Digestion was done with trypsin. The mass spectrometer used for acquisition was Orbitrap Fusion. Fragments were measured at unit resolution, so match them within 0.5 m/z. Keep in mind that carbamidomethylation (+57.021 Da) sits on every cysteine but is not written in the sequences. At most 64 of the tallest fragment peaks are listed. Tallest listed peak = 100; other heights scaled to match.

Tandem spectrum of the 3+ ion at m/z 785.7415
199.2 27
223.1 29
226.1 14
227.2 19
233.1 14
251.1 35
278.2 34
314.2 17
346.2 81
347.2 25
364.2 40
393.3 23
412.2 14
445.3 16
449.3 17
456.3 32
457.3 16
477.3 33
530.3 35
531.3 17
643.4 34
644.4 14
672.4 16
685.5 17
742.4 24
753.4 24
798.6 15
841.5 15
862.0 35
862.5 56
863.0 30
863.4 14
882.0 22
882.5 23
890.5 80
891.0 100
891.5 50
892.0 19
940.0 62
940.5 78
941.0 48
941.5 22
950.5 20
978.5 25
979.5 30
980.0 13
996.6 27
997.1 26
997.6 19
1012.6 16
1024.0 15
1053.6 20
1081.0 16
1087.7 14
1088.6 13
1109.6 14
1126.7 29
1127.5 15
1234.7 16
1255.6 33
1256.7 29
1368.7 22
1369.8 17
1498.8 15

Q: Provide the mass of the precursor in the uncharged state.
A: Using (m/z − 1.00728) × 3, the mass is 2354.203 Da.

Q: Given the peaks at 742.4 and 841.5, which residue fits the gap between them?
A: The interval measures 99.1 and matches valine (V), residue mass 99.1.

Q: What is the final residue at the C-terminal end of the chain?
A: Lysine, i.e. K.

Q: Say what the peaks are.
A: 278.2 y2 +MK, 393.3 y3 +D, 530.3 y4 +H, 643.4 y5 +L, 742.4 y6 +V, 841.5 y7 +V, 1012.6 y9 +GN, 1126.7 y10 +N, 1255.6 y11 +E, 1368.7 y12 +L, 862.0 y15++ +PQE, 890.5 y16++ +G, 940.0 y17++ +V, 996.6 y18++ +I, 251.1 b2 +YS, 364.2 b3 +I, 477.3 b4 +I, 672.4 b12++, 1109.6 y10-NH3, 1087.7 y20-H2O++, 233.1 b2-H2O, 346.2 b3-H2O, 798.6 b15-H2O++, 223.1 a2, 449.3 a4, 531.3 y4 iso1, 644.4 y5 iso1, 1127.5 y10 iso1, 1256.7 y11 iso1, 1369.8 y12 iso1

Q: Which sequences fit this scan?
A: YSIIVGPQELENGNVVLHDMK
Confidence: almost certain
Also possible: none

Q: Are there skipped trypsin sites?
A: None.

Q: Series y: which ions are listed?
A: y2, y3, y4, y5, y6, y7, y9, y10, y11, y12, y15, y16, y17 and y18.

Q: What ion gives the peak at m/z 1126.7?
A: m/z: 1126.7 | Ion: y10 | Description: the last 10 residues (NGNVVLHDMK), charge 1+